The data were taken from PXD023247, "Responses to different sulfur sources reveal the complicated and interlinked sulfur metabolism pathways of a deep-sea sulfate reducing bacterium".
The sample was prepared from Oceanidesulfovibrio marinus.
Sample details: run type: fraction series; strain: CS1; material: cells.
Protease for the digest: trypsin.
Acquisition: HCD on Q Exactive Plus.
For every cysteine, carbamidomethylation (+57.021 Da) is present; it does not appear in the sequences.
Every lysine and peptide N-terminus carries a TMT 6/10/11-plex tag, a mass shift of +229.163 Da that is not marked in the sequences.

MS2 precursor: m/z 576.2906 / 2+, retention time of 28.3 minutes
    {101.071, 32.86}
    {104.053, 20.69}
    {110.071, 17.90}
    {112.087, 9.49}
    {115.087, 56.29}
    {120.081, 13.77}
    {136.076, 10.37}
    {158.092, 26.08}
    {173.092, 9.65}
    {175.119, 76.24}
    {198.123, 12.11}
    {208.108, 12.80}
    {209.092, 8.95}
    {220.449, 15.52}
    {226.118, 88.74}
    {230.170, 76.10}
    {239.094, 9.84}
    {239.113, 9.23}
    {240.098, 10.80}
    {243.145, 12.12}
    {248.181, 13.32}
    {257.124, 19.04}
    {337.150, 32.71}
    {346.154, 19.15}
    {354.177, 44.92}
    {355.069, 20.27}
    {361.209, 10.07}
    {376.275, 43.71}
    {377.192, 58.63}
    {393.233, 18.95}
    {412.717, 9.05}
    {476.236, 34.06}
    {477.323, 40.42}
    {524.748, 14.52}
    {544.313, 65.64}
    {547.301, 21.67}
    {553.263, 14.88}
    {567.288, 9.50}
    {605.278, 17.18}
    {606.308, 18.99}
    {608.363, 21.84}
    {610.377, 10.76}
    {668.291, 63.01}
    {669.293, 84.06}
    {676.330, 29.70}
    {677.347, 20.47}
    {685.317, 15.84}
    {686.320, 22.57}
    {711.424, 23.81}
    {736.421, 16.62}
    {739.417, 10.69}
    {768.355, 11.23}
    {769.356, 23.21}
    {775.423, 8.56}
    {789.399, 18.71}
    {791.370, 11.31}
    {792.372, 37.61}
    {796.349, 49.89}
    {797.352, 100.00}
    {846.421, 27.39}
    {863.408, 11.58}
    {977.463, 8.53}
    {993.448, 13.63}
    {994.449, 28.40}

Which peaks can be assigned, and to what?
y1 = 175.12, y5 = 547.30, y7 = 791.37, b1 = 361.21, b2 = 476.24, b3 = 605.28, b5 = 789.40, b6 = 846.42, b7 = 977.46, y1-NH3 = 158.09, y3-NH3 = 346.15, precursor-H2O++ = 567.29, M immonium = 104.05, R-NH3 immonium = 112.09, cleaved tag = 230.17

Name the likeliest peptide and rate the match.
MDEALGMR, probability 99%

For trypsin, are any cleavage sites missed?
Count: 0.

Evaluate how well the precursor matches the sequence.
That is an error of -1.0 ppm, since the calculated m/z is 576.2912.

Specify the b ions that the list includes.
b1, b2, b3, b5, b6 and b7.

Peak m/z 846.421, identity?
m/z 846.421, ion b6, the first 6 residues (MDEALG), charge 1+.